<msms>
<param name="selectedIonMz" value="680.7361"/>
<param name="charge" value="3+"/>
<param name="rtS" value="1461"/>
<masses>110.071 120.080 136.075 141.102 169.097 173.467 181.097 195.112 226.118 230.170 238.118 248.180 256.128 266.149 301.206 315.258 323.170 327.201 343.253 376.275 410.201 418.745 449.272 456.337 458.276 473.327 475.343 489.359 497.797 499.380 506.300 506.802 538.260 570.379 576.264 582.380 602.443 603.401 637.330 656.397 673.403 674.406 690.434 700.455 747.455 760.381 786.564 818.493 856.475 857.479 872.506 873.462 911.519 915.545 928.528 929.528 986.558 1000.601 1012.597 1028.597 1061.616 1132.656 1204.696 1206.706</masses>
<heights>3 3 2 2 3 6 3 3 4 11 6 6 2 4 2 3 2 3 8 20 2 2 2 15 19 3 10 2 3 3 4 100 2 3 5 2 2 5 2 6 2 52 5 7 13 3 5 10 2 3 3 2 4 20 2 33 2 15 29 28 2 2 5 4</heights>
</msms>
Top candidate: (+229.16)-IIW(+31.99)PTGVPPAGSQVK(+229.16) (prob. 90%)
Mods: a TMT 6/10/11-plex tag on the N-terminus, dioxidation on W3 and a TMT 6/10/11-plex tag on K15 | Chemical formula: C89[13C]8H156N20[15N]2O25 | Theoretical neutral mass: 2039.1821 Da | Mass error: +2.1 ppm | Cleavages seen: 13 of 14 | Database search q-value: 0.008 | Protein match: Bys1 family protein (CTHT_0027570, G0S763) | Taxon: Chaetomium thermophilum | Order not fixed by the main ion series: P4-T5
Identified fragments: y8^2 (506.802); b3 (674.406); b6 (929.528); y8 (1012.597); b7 (1028.597); y1 (376.275); y7 (915.545); y7^2 (458.276); b2 (456.337); a7 (1000.601); y5 (747.455); tag ion (230.170); y6 (818.493); y2 (475.343); b1 (343.253); int PTG-H2O (238.118); b3-H2O (656.397); y3 (603.401); y4 (690.434); b9-H2O (1204.696); int PAG (226.118); b6-H2O (911.519); int PPA (266.149); b5 (872.506); int PA (169.097); y8-H2O^2 (497.797); int PP (195.112); a1 (315.258); int PA-CO (141.102); int PPAG (323.170); int PPAGSQ (538.260); int PTG (256.128); y4-NH3 (673.403); y7-H2O^2 (449.272); int PPAGS (410.201)

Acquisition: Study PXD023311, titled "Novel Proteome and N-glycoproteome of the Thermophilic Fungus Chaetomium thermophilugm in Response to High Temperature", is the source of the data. The sample was prepared from Thermochaetoides thermophila. Conditions of this sample: strain: CGMCC 3.17990; material: mycelium; medium: CCM medium; time: 3 days growth; temperature: 30, 50 and 55 °C mixed in one TMT set; fraction: 9. The protease used was trypsin. Which instrument and fragmentation? Q Exactive Plus and HCD.